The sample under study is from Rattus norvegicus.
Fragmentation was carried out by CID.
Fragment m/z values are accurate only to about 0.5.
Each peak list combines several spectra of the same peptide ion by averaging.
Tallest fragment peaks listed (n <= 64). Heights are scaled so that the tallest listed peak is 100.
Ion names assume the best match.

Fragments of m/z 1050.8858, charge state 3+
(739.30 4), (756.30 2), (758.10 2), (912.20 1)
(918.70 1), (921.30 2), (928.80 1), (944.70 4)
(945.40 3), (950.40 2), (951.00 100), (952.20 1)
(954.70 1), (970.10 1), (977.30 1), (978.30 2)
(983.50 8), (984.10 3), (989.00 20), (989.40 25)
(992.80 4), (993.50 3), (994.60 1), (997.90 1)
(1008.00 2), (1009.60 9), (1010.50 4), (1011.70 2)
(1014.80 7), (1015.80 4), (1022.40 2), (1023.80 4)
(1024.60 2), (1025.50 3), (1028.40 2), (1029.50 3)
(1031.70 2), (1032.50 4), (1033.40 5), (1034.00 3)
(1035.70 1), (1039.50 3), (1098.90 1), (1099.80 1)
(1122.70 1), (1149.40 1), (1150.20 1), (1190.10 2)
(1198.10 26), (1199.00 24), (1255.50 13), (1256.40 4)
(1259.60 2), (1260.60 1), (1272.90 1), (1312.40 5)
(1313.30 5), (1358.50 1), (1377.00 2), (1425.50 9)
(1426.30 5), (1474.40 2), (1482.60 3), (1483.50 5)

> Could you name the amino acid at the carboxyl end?
Residue: arginine (R).

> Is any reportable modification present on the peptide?
No modifications to list.

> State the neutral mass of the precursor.
3149.636 Da, which is the difference m/z − 1.00728 multiplied by 3.

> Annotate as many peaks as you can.
1009.60 → y9+
1198.10 → y22++
1255.50 → y23++ +N
1312.40 → y24++ +N
1425.50 → y26++ +PE
951.00 → y26+++
989.00 → y27+++ +D
739.30 → b7-NH3+
1010.50 → y9+ isotope

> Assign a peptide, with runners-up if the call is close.
SVDPENNPTLVEVLEGVVHLPETVHTAVR
How sure: 99%